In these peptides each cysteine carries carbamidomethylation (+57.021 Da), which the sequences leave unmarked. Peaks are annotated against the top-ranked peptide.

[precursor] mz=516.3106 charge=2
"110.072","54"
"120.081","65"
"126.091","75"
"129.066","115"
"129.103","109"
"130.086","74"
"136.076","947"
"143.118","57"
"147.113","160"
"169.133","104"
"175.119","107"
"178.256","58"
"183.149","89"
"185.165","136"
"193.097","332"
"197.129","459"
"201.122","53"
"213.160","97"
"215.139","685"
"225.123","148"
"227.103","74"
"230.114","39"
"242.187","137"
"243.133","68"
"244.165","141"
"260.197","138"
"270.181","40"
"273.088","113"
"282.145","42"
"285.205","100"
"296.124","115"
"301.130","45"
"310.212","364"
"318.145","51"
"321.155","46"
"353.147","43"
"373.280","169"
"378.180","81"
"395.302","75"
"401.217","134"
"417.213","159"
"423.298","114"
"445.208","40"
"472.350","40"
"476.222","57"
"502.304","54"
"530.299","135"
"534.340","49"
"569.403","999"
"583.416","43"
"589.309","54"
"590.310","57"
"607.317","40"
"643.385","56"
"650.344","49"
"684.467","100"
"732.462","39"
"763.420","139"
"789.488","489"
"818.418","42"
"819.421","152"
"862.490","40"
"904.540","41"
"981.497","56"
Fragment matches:
m/z 129.103: y1-H2O
m/z 130.086: y1-NH3
m/z 136.076: imm. Y
m/z 147.113: y1
m/z 169.133: int(PV-CO)
m/z 185.165: int(VL-CO)
m/z 197.129: int(PV)
m/z 213.160: int(VL)
m/z 215.139: a2
m/z 225.123: b2-H2O
m/z 242.187: y2-H2O
m/z 243.133: b2
m/z 260.197: y2
m/z 282.145: b3-H2O
m/z 285.205: y5++
m/z 310.212: int(PVL)
m/z 318.145: int(GYP)
m/z 373.280: y3
m/z 417.213: int(GYPV)
m/z 423.298: int(PVLI)
m/z 445.208: b4-H2O
m/z 472.350: y4
m/z 569.403: y5
m/z 732.462: y6
m/z 789.488: y7
Candidate sequences:
#1 EIGYPVLIK (confidence 0.99)
Modifications: none
Theoretical neutral mass: 1030.6063 Da
Mass error: +0.4 ppm
Order not shown by the fragments: E1-I2

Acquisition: Material from Moorella thermoacetica ATCC 39073 was analysed. Digested with trypsin. Mass spectrometer: Orbitrap Fusion Lumos. Fragmentation method: HCD.